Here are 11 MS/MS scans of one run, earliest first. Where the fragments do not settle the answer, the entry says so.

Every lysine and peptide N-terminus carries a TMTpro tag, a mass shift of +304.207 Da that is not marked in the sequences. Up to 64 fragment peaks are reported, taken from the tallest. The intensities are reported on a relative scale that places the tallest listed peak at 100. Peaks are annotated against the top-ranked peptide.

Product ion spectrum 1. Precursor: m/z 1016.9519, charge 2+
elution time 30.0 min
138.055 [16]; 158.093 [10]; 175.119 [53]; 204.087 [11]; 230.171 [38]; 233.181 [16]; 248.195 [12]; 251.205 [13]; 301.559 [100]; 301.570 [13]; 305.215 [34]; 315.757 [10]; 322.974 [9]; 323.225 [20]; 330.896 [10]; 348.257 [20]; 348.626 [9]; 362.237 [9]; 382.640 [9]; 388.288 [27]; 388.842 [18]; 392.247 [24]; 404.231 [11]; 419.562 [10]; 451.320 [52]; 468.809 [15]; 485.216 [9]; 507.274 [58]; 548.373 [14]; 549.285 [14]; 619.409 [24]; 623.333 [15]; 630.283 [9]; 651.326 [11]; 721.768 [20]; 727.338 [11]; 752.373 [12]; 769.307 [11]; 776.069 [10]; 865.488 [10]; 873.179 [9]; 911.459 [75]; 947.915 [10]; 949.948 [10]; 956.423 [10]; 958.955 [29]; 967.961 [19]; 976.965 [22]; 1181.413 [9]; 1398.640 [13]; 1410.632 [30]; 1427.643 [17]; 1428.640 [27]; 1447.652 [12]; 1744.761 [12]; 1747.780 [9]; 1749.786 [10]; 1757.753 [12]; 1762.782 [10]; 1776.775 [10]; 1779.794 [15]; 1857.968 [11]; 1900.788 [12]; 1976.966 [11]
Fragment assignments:
175.119  y(1) +R
911.459  y(8)
392.247  b(1) +S
507.274  b(2) +D
651.326  b(4) +GS
752.373  b(5) +T
158.093  y(1)-NH3
404.231  y(3)-NH3
1427.643  y(14)-H3PO4
623.333  a(4)
305.215  intact tag
1428.640  y(14)-H3PO4 iso1
Candidate: SDGSTS[Phospho]SDTTSNSFVR isolated at M+1, probability 50% or SDGSTSS[Phospho]DTTSNSFVR isolated at M+1, probability 30%

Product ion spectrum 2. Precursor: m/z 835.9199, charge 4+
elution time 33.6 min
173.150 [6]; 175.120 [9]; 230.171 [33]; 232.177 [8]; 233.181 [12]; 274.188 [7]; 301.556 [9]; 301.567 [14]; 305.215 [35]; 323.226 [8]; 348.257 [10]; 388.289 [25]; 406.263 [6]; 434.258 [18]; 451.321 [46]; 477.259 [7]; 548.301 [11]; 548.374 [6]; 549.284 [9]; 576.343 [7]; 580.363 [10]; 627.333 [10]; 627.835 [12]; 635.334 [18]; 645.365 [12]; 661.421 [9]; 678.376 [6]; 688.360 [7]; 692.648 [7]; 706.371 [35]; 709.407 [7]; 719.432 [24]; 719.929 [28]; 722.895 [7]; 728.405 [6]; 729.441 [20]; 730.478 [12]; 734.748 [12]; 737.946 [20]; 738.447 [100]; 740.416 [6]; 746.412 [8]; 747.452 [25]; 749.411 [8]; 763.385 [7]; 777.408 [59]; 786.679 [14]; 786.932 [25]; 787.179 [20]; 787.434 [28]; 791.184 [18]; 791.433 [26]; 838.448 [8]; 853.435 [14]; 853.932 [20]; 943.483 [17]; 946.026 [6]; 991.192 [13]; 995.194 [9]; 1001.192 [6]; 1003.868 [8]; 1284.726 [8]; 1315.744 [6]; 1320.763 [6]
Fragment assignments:
451.321  y(1) +K
580.363  y(2) +Q[Deamidated]
709.407  y(3) +E
838.448  y(4) +E
719.929  y(7) 2+ +PAK
434.258  b(1) +E
548.301  b(2) +N
635.334  b(3) +S
706.371  b(4) +A
777.408  b(5) +A
946.026  y(12)-H3PO4 2+
688.360  b(4)-H2O
943.483  b(7)-H3PO4
627.333  b(10)-H3PO4 2+
406.263  a(1)
678.376  a(4)
749.411  a(5)
305.215  intact tag
627.835  b(10)-H3PO4 2+ iso1
Candidate: ENSAAPS[Phospho]PGRPQSAS[Phospho]PAKEEQ[Deamidated]K isolated at M+1, probability 90%
Cleavages seen: 10 of 21
Protein's organism: Mus musculus
Order not shown by the fragments: P6-S15, P16-K18

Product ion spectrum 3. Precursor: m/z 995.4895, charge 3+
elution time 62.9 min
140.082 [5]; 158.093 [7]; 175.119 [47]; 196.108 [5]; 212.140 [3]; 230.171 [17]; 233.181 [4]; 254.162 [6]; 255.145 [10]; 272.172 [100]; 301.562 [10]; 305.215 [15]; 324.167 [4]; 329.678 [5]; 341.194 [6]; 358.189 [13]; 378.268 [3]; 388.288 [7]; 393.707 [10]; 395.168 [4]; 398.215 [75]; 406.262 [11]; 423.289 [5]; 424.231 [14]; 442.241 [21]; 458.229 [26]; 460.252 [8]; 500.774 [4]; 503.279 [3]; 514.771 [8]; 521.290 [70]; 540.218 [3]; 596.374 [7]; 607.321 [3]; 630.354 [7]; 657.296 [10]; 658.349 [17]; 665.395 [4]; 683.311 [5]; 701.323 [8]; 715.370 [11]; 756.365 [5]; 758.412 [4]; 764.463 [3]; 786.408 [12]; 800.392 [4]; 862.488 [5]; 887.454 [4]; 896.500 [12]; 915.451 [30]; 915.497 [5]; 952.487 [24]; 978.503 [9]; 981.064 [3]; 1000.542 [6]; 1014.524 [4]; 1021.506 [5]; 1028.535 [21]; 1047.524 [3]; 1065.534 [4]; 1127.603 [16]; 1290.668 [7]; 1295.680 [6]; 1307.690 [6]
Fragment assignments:
175.119  y(1) +R
272.172  y(2) +P
540.218  y(4) +TS[Phospho]
406.262  b(1) +T
521.290  b(2) +D
658.349  b(3) +H
329.678  b(3) 2+
715.370  b(4) +G
358.189  b(4) 2+
786.408  b(5) +A
393.707  b(5) 2+
915.451  b(6) +E
458.229  b(6) 2+
1028.535  b(7) +I
514.771  b(7) 2+
1127.603  b(8) +V
1290.668  b(9) +Y
158.093  y(1)-NH3
254.162  y(2)-H2O
255.145  y(2)-NH3
341.194  y(3)-H3PO4
442.241  y(4)-H3PO4
701.323  y(7)-H3PO4
800.392  y(8)-H3PO4
503.279  b(2)-H2O
896.500  b(11)-H3PO4 2+
378.268  a(1)
630.354  a(3)
758.412  a(5)
887.454  a(6)
1000.542  a(7)
395.168  int HGAE
596.374  int YK
305.215  intact tag
Candidate: TDHGAEIVYKS[Phospho]PVVSGDTS[Phospho]PR isolated at M+1, probability 98%
Cleavages seen: 12 of 20
Protein's organism: Mus musculus
Order not shown by the fragments: K10-D17, T18-S19

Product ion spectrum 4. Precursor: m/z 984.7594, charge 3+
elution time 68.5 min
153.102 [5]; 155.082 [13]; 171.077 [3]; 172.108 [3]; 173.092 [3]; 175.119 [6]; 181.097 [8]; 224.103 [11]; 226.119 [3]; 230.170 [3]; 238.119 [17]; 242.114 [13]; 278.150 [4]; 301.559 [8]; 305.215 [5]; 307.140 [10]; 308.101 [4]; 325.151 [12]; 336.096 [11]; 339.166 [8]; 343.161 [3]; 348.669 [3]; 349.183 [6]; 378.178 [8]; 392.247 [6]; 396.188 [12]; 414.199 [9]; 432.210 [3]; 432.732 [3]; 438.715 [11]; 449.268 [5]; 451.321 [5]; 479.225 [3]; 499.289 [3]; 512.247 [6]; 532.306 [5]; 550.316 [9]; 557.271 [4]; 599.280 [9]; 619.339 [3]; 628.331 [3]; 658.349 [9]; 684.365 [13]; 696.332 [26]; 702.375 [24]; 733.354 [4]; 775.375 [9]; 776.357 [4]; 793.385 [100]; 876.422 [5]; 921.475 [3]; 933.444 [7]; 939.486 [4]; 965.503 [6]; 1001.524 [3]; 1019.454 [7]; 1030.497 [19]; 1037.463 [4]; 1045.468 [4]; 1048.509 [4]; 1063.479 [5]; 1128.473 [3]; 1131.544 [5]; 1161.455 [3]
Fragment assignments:
175.119  y(1) +R
349.183  y(3) +SS
512.247  y(4) +Y
599.280  y(5) +S
696.332  y(6) +P
348.669  y(6) 2+
793.385  y(7) +P
1128.473  y(10) +PGT[Phospho]
392.247  b(1) +S
449.268  b(2) +G
550.316  b(3) +T
775.375  y(7)-H2O
776.357  y(7)-NH3
876.422  y(8)-H3PO4
438.715  y(8)-H3PO4 2+
933.444  y(9)-H3PO4
1030.497  y(10)-H3PO4
1131.544  y(11)-H3PO4
532.306  b(3)-H2O
619.339  b(4)-H3PO4
155.082  int PG
173.092  int TA
224.103  int PGS-H2O
242.114  int PGS
336.096  int PGT[Phospho]
343.161  int TPGS
414.199  int PGSTA
305.215  intact tag
Candidate: SGTS[Phospho]T[Phospho]PTTPGSTAITPGT[Phospho]PPSYSSR, probability 35% or SGTS[Phospho]TPTT[Phospho]PGSTAITPGT[Phospho]PPSYSSR, probability 25% or SGTST[Phospho]PTTPGS[Phospho]TAITPGT[Phospho]PPSYSSR, probability 10% or SGTS[Phospho]TPTTPGS[Phospho]TAITPGT[Phospho]PPSYSSR, probability 5%

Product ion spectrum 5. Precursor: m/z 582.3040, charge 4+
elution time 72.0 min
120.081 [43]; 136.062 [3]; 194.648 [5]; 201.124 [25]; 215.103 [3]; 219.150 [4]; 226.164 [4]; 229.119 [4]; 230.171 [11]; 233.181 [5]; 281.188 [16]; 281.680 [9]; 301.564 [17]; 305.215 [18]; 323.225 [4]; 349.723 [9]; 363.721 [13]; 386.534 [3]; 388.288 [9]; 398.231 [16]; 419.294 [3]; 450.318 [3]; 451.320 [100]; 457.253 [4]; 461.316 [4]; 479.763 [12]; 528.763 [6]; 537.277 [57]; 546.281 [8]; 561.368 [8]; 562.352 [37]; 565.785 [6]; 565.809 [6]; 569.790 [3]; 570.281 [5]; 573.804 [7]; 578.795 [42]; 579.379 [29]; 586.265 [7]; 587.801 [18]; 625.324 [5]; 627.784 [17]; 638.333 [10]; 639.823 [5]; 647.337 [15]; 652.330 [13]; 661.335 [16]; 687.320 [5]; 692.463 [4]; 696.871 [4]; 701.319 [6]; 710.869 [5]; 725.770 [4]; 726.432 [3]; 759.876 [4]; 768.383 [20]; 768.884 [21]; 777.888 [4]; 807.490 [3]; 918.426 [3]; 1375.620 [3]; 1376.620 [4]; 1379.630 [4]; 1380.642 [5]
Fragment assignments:
451.320  y(1) +K
226.164  y(1) 2+
579.379  y(2) +Q
692.463  y(3) +L
807.490  y(4) +D
461.316  b(1) +R
726.432  b(3) +QH
363.721  b(3) 2+
586.265  b(6) 2+ +S[Phospho]YD
561.368  y(2)-H2O
562.352  y(2)-NH3
281.680  y(2)-NH3 2+
398.231  b(4)-H3PO4 2+
479.763  b(5)-H3PO4 2+
537.277  b(6)-H3PO4 2+
587.801  b(7)-H3PO4 2+
627.784  b(7)-H2O 2+
661.335  b(8)-H3PO4 2+
701.319  b(8)-H2O 2+
710.869  b(9)-H3PO4 2+
768.383  b(10)-H3PO4 2+
201.124  int DL-CO
215.103  int VD
229.119  int DL
120.081  imm. F
305.215  intact tag
768.884  b(10)-H3PO4 2+ iso1
Candidate: RQHS[Phospho]YDTFVDLQK isolated at M+1, probability 99%
Cleavages seen: 7 of 12
Protein's organism: Mus musculus
Order not shown by the fragments: Q2-H3, S4-D6, T7-V9

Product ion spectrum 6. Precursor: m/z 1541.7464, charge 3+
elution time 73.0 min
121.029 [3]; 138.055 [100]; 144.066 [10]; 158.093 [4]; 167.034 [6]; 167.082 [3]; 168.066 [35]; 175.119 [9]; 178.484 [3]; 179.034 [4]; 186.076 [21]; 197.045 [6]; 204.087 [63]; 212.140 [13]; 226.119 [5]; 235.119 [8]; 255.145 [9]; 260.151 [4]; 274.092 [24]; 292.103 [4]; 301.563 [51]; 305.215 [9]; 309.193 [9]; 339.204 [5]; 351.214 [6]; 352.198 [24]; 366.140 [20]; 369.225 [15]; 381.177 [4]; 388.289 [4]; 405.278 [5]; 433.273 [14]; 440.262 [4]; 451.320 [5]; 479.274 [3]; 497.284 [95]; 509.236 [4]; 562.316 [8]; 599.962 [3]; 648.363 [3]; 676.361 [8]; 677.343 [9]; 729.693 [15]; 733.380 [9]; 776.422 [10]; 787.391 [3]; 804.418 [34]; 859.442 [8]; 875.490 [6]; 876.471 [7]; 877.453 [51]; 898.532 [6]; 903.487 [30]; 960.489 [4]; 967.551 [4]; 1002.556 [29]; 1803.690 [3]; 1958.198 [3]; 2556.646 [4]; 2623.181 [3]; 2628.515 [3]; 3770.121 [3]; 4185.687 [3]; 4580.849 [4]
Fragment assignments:
175.119  y(1) +R
369.225  y(3) +PP
440.262  y(4) +A
497.284  y(5) +G
877.453  y(9)
433.273  b(1) +Q
562.316  b(2) +E
676.361  b(3) +N
733.380  b(4) +G
804.418  b(5) +A
903.487  b(6) +V
1002.556  b(7) +V
158.093  y(1)-NH3
255.145  y(2)-NH3
351.214  y(3)-H2O
352.198  y(3)-NH3
960.489  y(10)-H2O
787.391  b(5)-NH3
405.278  a(1)
648.363  a(3)
776.422  a(5)
875.490  a(6)
226.119  int PQ
235.119  int PH
339.204  int PLQ
381.177  int PPAN[Deamidated]
509.236  int PPAN[Deamidated]GA
305.215  intact tag
Candidate: QENGAVVPLQAGDGEEGPAPQPHS[Phospho]PPS[Phospho]TKTPPAN[Deamidated]GAPPR isolated at M+1, probability 85%
Cleavages seen: 12 of 38
Protein's organism: Mus musculus
Order not shown by the fragments: P8-T30, P31-N34

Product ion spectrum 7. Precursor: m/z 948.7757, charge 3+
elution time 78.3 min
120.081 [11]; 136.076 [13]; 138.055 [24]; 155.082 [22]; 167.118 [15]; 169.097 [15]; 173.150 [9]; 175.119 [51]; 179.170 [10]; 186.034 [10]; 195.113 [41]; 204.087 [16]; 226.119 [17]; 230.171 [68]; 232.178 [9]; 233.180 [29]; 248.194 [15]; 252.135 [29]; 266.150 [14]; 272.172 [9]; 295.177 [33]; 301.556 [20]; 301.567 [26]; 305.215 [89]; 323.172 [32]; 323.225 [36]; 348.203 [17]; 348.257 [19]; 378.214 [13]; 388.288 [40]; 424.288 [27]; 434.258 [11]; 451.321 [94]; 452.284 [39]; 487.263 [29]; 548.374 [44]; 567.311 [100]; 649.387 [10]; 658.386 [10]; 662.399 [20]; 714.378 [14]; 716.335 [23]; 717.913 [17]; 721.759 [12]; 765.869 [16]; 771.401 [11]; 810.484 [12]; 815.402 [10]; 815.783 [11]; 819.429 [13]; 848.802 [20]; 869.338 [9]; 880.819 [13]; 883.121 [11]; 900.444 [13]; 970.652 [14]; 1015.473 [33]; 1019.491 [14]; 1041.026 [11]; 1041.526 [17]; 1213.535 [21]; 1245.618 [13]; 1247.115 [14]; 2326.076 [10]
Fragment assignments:
451.321  y(1) +K
970.652  y(3) +SK
452.284  b(1) +F
567.311  b(2) +D
714.378  b(3) +F
771.401  b(4) +G
900.444  b(5) +E
1015.473  b(6) +D
649.387  y(6)-H3PO4 2+
717.913  y(7)-H3PO4 2+
1213.535  b(8)-H3PO4
424.288  a(1)
120.081  imm. F
305.215  intact tag
Candidate: FDFGEDS[Phospho]EHS[Phospho]EESKK isolated at M+1, probability 95%
Cleavages seen: 8 of 14
Protein's organism: Mus musculus
Order not shown by the fragments: S7-E12, S13-K14

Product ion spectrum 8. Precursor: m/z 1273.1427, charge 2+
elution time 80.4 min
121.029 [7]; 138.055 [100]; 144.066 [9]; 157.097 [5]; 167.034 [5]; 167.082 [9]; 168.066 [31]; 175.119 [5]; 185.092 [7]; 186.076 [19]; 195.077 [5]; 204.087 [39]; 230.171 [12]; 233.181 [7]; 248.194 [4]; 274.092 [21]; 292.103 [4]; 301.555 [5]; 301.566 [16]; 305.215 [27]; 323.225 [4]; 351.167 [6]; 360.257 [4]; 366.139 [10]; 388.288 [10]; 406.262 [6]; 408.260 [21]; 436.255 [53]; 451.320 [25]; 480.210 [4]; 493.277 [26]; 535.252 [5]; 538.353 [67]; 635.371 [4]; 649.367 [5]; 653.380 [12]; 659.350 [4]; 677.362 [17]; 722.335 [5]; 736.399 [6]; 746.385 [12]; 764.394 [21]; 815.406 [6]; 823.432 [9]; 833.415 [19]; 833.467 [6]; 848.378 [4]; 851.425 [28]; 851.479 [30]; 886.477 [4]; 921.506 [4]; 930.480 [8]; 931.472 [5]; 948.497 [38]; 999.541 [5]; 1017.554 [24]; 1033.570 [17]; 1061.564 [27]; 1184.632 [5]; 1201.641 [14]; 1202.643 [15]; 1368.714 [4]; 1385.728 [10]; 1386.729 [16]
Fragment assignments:
451.320  y(1) +K
538.353  y(2) +S
653.380  y(3) +D
851.479  y(5) +PT
436.255  b(1) +M
493.277  b(2) +G
677.362  b(4) +PS
764.394  b(5) +S
851.425  b(6) +S
1061.564  b(8) +PI
635.371  y(3)-H2O
833.467  y(5)-H2O
1017.554  y(7)-H3PO4
1201.641  y(9)-H3PO4
1385.728  y(11)-H3PO4
659.350  b(4)-H2O
746.385  b(5)-H2O
833.415  b(6)-H2O
408.260  a(1)
649.367  a(4)
736.399  a(5)
823.432  a(6)
1033.570  a(8)
157.097  int PS-CO
167.082  int PS-H2O
185.092  int PS
305.215  intact tag
1202.643  y(9)-H3PO4 iso1
1386.729  y(11)-H3PO4 iso1
Candidate: MGPSSSPIPSPSPS[Phospho]PTDSK isolated at M+1, probability 85%
Cleavages seen: 10 of 18
Protein's organism: Mus musculus
Order not shown by the fragments: P3-S4, P7-I8, P9-S14, P15-T16

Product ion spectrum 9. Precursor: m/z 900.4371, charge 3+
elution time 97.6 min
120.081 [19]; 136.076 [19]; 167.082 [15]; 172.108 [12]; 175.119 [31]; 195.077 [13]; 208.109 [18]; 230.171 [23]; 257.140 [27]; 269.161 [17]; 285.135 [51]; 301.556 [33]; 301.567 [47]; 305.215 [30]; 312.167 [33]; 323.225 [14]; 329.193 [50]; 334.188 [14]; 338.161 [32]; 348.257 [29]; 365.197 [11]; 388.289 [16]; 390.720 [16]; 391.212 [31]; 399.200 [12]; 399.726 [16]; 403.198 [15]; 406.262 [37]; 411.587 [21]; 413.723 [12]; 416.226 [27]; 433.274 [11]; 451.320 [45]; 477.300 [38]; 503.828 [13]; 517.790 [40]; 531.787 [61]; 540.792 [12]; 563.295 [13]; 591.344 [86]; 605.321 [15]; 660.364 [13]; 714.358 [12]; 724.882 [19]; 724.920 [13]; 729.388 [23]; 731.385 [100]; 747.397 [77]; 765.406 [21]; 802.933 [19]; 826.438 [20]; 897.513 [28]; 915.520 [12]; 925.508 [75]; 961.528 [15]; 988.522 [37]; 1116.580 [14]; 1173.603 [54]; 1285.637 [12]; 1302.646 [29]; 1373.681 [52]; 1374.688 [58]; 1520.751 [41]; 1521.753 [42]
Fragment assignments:
175.119  y(1) +R
329.193  y(3) +PG
416.226  y(4) +S
563.295  y(5) +F
731.385  y(7) +PA
988.522  y(10) +SGL
1116.580  y(11) +Q
1173.603  y(12) +G
1302.646  y(13) +E
1373.681  y(14) +A
1520.751  y(15) +F
406.262  b(1) +T
477.300  b(2) +A
591.344  b(3) +N
312.167  y(3)-NH3
399.200  y(4)-NH3
714.358  y(7)-NH3
660.364  b(4)-H2O
747.397  b(5)-H3PO4
540.792  b(8)-H3PO4 2+
257.140  int HF-CO
285.135  int HF
334.188  int PVH
403.198  int PAFS
120.081  imm. F
305.215  intact tag
1374.688  y(14) iso1
1521.753  y(15) iso1
Candidate: TANSS[Phospho]PVHFAEGQSGLPAFSPGR isolated at M+1, probability 55% or TANS[Phospho]SPVHFAEGQSGLPAFSPGR isolated at M+1, probability 40%
Protein's organism: Mus musculus

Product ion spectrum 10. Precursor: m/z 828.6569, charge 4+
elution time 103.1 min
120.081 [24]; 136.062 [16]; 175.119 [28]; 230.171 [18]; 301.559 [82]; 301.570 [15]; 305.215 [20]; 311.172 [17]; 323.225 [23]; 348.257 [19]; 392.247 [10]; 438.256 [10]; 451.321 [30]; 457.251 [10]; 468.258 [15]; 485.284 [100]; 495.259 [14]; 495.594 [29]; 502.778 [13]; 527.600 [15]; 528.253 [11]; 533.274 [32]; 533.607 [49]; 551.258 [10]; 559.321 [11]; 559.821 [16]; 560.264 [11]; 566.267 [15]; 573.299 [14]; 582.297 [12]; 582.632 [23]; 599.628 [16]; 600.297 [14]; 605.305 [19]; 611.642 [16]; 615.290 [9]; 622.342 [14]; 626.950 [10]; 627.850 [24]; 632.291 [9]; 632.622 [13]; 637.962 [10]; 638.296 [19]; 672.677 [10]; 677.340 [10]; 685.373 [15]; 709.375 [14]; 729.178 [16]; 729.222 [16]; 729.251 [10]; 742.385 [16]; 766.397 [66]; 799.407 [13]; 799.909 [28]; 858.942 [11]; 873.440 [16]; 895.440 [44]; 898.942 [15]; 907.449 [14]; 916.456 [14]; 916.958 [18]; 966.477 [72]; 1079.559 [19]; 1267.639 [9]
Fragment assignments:
175.119  y(1) +R
485.284  y(4) +PNV
622.342  y(5) +H
709.375  y(6) +S
766.397  y(7) +G
895.440  y(8) +E
966.477  y(9) +A
1079.559  y(10) +I
1267.639  y(12) +ST
468.258  y(4)-NH3
582.297  y(11)-NH3 2+
438.256  b(5)-H3PO4 2+
502.778  b(6)-H3PO4 2+
559.321  b(7)-H3PO4 2+
627.850  b(8)-H3PO4 2+
742.385  b(10)-H3PO4 2+
799.407  b(11)-H3PO4 2+
916.456  b(13)-H3PO4 2+
311.172  int PNV
120.081  imm. F
305.215  intact tag
559.821  b(7)-H3PO4 2+ iso1
799.909  b(11)-H3PO4 2+ iso1
916.958  b(13)-H3PO4 2+ iso1
Candidate: FRT[Phospho]PSELHNDNFSLSTIAEGSHPNVR isolated at M+2, probability 70% or FRTPS[Phospho]ELHNDNFSLSTIAEGSHPNVR isolated at M+2, probability 25%
Protein's organism: Mus musculus

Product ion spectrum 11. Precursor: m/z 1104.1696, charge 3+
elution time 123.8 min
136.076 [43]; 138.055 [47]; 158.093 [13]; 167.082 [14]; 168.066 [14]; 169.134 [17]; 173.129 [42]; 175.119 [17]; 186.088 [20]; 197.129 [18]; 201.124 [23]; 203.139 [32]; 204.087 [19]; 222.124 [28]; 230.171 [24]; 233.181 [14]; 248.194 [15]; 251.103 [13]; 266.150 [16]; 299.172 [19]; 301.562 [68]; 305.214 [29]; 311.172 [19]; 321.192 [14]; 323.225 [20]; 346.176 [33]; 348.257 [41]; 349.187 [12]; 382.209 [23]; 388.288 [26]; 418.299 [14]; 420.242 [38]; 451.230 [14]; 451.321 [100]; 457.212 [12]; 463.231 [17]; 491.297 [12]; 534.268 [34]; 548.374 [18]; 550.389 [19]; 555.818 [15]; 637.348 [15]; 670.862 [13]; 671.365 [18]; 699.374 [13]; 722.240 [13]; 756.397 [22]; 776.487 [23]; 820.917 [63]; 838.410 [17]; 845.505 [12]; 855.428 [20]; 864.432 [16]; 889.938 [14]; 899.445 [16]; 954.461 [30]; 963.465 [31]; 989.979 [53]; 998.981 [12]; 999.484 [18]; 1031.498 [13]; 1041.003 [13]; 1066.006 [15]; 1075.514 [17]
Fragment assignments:
203.139  y(2) +LA
420.242  b(1) +D
491.297  b(3) 2+ +KE
555.818  b(4) 2+ +E
670.862  b(6) 2+ +TE
699.374  b(7) 2+ +G
756.397  b(8) 2+ +N
820.917  b(9) 2+ +E
864.432  b(10) 2+ +S
855.428  b(10)-H2O 2+
963.465  b(12)-H3PO4 2+
998.981  b(13)-H3PO4 2+
299.172  int NAI
311.172  int PVN
382.209  int PVNA
136.076  imm. Y
305.214  intact tag
671.365  b(6) 2+ iso1
999.484  b(13)-H3PO4 2+ iso1
Candidate: DKEETEGNESS[Phospho]EATS[Phospho]PVNAIYSLA isolated at M+1, probability 35% or DKEETEGNES[Phospho]SEATS[Phospho]PVNAIYSLA isolated at M+1, probability 30% or DKEETEGNESS[Phospho]EATSPVNAIYS[Phospho]LA isolated at M+1, probability 5% or DKEETEGNES[Phospho]SEATSPVNAIYS[Phospho]LA isolated at M+1, probability 5%

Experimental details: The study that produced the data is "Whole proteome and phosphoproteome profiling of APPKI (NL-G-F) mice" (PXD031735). Sampled organism(s): Mus musculus. Brain proteome and phosphoproteome of APP knock-in (NL-G-F) mice were profiled with TMT labelling and compared with wild type controls to understand molecular changes in amyloid pathology. Conditions of this sample: material: brain. Protein cleavage by trypsin. Fragmentation was carried out by HCD, with Q Exactive HF as the instrument.